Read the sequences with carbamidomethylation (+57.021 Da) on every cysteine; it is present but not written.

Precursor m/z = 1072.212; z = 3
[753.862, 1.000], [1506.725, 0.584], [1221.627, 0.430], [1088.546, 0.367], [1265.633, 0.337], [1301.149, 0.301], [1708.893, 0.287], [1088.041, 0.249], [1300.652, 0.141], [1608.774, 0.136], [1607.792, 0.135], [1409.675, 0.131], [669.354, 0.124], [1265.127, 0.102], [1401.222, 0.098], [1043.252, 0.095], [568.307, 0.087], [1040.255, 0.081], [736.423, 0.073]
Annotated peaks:
1409.68 → y13
1506.73 → y14
753.86 → y14²⁺
1607.79 → y15
1088.04 → y20²⁺
1221.63 → y23²⁺
1265.13 → y24²⁺
1300.65 → y25²⁺
1708.89 → b17
568.31 → int PNKEV
1088.55 → y20²⁺ iso1
1301.15 → y25²⁺ iso1
Best match: SVVESIASPAVPNKEVTPPSAENANSSTLYR [0.60]

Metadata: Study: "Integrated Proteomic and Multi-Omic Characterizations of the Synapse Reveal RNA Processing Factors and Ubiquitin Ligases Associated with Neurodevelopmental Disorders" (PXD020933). Species in the dataset: Homo sapiens and Mus musculus. The sample: material: fetal cortex; time: third trimester; extract: postsynaptic density fraction. enzyme=trypsin. Measured on Q Exactive (HCD).